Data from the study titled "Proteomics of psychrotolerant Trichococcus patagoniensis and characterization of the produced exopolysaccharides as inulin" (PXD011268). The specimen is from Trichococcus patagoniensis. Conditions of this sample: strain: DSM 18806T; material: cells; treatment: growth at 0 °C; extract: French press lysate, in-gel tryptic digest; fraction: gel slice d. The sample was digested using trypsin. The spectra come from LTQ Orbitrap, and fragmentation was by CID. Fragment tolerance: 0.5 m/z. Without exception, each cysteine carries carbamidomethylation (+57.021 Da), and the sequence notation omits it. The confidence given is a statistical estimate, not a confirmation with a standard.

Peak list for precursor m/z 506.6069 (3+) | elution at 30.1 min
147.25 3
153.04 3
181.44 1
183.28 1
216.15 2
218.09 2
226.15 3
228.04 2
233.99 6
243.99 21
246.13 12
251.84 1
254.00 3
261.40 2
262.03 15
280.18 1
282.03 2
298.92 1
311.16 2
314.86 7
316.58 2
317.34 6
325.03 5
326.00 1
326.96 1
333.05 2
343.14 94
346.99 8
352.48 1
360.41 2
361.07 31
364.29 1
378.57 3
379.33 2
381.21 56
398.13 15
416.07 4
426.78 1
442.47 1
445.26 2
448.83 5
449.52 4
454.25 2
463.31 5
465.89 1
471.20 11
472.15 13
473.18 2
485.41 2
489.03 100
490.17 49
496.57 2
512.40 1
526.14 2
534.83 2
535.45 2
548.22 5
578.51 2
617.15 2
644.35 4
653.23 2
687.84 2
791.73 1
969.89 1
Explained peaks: y_1+ = 147.25, y_5+ = 548.22, y_13-H2O++ = 644.35
Likeliest peptide: IVINMGVGDAVSNTK
Estimated probability: 90%
Formula: C64H112N18O22S
Theoretical neutral mass: 1516.7919 Da
Cleavages seen: 2 of 14
Species: Trichococcus patagoniensis
Precursor neutral mass: 1516.799 Da
Order taken from the database: I1-A10, V11-T14